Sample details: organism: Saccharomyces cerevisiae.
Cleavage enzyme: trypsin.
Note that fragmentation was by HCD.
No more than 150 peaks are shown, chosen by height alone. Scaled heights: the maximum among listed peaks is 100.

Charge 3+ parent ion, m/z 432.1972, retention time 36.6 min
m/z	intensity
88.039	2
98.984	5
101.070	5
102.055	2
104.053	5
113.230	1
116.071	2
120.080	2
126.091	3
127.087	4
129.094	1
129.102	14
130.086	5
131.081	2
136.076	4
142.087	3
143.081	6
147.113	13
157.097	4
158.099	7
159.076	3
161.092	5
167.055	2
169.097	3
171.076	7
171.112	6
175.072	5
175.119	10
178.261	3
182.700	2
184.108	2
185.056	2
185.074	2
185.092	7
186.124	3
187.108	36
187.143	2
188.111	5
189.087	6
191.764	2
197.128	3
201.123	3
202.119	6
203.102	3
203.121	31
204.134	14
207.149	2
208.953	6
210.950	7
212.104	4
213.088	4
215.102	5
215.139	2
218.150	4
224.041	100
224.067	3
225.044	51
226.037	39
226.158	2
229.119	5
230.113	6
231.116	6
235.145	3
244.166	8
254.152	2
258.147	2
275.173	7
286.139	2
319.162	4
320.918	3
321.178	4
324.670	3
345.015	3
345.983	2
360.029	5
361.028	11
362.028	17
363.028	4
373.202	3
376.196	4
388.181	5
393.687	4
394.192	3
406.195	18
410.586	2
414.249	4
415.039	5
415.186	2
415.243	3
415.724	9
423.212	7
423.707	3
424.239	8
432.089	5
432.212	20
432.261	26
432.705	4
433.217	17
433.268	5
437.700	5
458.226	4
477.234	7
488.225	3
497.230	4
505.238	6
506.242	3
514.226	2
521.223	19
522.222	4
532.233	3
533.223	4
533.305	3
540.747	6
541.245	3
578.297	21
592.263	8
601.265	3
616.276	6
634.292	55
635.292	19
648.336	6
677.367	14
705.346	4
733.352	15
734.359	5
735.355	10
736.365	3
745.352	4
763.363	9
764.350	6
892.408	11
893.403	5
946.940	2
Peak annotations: y1 +K (147.113) | y4 +ETR (533.305) | y5 +D (648.336) | y5 2+ (324.670) | y6 +D (763.363) | y7 +E (892.408) | y8 2+ +T (497.230) | y9 2+ +S (540.747) | b2 +DV (215.102) | b5 +STE (532.233) | y1-H2O (129.102) | y1-NH3 (130.086) | y4-H2O 2+ (258.147) | y6-H2O (745.352) | y7-H2O 2+ (437.700) | y8-H2O 2+ (488.225) | b5-H2O (514.226) | a1 (88.039) | a2 (187.108) | immonium E (102.055) | a2 iso1 (188.111) | y9 2+ iso1 (541.245) | y7 iso1 (893.403)
Candidate peptides:
* DVSTEDDETRK [0.90]
PTMs: none
Theoretical neutral mass: 1293.5685 Da
Share of listed intensity explained: 15%
Cleavages seen: 7 of 10
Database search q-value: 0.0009
Observed mass: 1293.570 Da
Order not fixed by the main ion series: D1-V2, E8-R10